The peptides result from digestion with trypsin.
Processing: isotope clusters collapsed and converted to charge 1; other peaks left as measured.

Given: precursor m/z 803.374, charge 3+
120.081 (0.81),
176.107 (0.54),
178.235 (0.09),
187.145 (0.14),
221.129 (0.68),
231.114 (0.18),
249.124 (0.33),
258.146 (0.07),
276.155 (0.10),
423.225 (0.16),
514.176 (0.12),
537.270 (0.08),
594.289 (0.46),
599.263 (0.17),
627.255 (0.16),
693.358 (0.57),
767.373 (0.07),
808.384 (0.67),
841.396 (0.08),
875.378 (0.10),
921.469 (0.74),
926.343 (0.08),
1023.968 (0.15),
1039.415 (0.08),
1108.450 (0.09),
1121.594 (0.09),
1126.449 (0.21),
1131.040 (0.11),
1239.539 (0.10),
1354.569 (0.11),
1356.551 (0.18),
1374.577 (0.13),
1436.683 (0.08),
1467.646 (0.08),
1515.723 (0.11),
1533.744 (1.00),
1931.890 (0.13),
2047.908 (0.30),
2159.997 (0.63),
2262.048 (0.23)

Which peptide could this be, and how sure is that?
FTIDC[Carbamidomethyl]THPAEDSILDVGNFEK, 99%

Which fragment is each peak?
120.081,immonium F
221.129,a2
231.114,b2-H2O
249.124,b2
258.146,y2-H2O
276.155,y2
423.225,y3
514.176,DC[Carbamidomethyl]TH internal
537.270,y4
594.289,y5
693.358,y6
767.373,y14²⁺
808.384,y7
875.378,b7
921.469,y8
1023.968,y18²⁺
1121.594,y10
1131.040,y20²⁺
1356.551,b12-H2O
1374.577,b12
1436.683,y13
1515.723,y14-H2O
1533.744,y14
1931.890,y17
2159.997,y19

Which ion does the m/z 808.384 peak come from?
m/z 808.384 is assigned as y7, that is, the last 7 residues (DVGNFEK), charge 1+.

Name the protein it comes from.
Large ribosomal subunit protein eL22 (LOC113495020, A0A7E5VM49, Trichoplusia ni), residues 41 to 61.

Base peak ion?
At m/z 1533.744: y14, corresponding to the last 14 residues (PAEDSILDVGNFEK), charge 1+.

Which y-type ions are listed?
y2, y3, y4, y5, y6, y7, y8, y10, y13, y14, y17, y18, y19 and y20.